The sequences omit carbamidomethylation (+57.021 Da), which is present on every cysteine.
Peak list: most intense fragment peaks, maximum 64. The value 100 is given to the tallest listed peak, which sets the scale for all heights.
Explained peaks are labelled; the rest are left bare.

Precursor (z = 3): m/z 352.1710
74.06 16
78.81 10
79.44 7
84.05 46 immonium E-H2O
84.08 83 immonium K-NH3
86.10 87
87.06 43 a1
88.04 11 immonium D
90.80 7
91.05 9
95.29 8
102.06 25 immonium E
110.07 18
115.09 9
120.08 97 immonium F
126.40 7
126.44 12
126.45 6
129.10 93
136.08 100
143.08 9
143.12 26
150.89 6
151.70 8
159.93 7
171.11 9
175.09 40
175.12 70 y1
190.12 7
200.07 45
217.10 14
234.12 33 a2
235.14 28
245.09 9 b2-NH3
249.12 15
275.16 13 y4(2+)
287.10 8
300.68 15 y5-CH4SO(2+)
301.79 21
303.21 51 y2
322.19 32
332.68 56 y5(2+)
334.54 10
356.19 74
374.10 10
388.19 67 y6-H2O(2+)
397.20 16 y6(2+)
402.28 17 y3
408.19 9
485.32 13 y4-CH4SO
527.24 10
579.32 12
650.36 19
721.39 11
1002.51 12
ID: NFEDM[Oxidation]VKR
Confidence in the match: 99%
Precursor mass error: -0.2 ppm | Backbone bonds with an ion: 6 of 7 | Source protein: Amine oxidase domain-containing protein (SMACR_05649, A0A8S8ZDI6) | Residues: 402-409 | Observed mass: 1053.491 Da | Residues the ladder does not order: N1-F2

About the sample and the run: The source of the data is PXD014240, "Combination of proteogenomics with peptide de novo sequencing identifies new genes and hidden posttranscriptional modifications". Sample species: Sordaria macrospora. Experimental condition: strain: R19027 (wild type); genotype: wild type; genome: PRJNA391581; material: mycelium; time: 7 days; medium: BMM liquid medium; method: trypsin digestion, pH 8. Proteins were proteolysed with trypsin.